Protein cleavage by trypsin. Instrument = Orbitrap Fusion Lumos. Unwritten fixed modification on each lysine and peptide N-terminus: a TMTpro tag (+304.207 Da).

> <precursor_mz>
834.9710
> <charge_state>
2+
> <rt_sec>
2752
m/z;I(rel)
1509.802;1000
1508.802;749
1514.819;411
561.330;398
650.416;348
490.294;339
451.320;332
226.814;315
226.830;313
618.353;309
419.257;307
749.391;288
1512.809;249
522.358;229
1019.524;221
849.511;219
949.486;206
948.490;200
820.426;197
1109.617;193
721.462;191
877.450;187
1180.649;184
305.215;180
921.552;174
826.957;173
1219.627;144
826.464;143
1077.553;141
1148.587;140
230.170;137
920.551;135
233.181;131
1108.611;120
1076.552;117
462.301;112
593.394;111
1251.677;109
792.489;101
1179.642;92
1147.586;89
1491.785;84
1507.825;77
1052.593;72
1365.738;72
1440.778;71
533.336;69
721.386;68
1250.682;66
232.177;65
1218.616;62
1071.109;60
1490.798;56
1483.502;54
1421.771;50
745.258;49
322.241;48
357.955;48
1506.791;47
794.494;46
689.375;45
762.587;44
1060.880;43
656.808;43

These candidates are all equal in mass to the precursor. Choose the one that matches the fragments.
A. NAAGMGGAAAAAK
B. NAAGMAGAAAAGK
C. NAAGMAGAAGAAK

Choice C, NAAGMAGAAGAAK.

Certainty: confident, 99%
Explained peaks: 561.330 b3+ | 650.416 y4+ | 490.294 b2+ | 451.320 y1+ | 618.353 b4+ | 419.257 b1+ | 749.391 b5+ | 522.358 y2+ | 1019.524 b9+ | 849.511 y7+ | 949.486 b8+ M+1 | 948.490 b8+ | 820.426 b6+ | 877.450 b7+ | 305.215 cleaved tag | 826.464 precursor-NH3++ | 1077.553 b10+ M+1 | 920.551 y8+ | 1108.611 y10+ | 1076.552 b10+ | 462.301 a2+ | 593.394 y3+ | 792.489 y6+ | 1179.642 y11+ | 1147.586 b11+ | 533.336 a3+ | 1250.682 y12+ | 1218.616 b12+